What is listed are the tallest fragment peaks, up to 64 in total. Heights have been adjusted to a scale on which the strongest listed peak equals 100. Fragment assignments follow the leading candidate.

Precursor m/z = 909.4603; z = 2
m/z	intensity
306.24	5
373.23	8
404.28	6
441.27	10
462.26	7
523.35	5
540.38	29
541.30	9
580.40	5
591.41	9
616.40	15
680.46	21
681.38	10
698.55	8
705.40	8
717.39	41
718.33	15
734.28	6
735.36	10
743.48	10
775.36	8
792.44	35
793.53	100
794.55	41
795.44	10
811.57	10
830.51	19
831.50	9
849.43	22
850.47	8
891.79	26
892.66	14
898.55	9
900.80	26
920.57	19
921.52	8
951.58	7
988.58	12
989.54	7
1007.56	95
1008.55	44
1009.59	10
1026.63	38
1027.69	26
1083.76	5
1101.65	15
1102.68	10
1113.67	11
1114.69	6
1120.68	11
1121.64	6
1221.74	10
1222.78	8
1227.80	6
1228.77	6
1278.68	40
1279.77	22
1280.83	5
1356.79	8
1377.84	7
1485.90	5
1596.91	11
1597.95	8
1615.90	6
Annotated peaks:
mz,ion
404.28,y3 +TQR
735.36,y13++
523.35,y4-H2O
580.40,y5-H2O
462.26,b4-NH3
988.58,b9-H2O
1101.65,b10-H2O
900.80,p-H2O++
1102.68,b10-H2O M+1
Matches:
1) TTFENVVTNLTGHTQR | 90%
Mods: none; Elemental formula: C77H124N24O27; Error: -0.4 ppm; Share of listed intensity explained: 9%; Backbone bonds with an ion: 2 of 15; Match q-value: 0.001; Protein: Clathrin adapter accessory protein LAA2 (LAA2, P32788); Protein positions: 241-256; Species: Saccharomyces cerevisiae; Precursor neutral mass: 1816.906 Da

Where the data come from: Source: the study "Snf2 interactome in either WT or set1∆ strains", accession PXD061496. Taxon: Saccharomyces cerevisiae. Conditions of this sample: material: Snf2-GFP affinity purification; extract: GFP nanobody pull-down, in-gel trypsin digest. Proteins were cut into peptides with trypsin. Recorded on Orbitrap Fusion. Expect fragment mass errors of up to 0.5 m/z.